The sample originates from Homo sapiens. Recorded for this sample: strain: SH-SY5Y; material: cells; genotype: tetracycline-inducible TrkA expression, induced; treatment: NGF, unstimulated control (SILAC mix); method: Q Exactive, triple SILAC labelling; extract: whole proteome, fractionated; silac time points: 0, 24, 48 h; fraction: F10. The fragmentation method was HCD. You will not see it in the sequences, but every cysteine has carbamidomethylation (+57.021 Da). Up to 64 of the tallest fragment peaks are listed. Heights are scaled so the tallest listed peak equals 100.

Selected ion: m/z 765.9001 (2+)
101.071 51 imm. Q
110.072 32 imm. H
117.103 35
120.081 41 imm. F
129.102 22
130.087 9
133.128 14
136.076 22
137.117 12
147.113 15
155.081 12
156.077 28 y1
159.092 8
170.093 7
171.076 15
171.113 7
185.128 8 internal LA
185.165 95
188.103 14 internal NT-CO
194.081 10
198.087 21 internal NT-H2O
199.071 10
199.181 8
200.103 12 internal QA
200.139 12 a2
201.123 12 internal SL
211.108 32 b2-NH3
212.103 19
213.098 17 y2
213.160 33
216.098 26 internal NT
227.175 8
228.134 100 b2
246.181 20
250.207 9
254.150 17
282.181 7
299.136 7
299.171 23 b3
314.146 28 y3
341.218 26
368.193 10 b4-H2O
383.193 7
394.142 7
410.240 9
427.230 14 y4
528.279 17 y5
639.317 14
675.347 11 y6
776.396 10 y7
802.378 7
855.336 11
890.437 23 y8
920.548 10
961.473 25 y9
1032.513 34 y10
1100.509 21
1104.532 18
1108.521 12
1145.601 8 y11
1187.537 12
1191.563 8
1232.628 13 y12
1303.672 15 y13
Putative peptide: VQASLAANTFTITGH
Est. probability: 0.99
Could also be: none
Modified residues: none | Molecular formula: C67H107N19O22 | Theoretical neutral mass: 1529.7838 Da | Mass error: +1.2 ppm | Protein match: Transcription factor BTF3 (BTF3, P20290) | Residues: 123-137 | Organism: Homo sapiens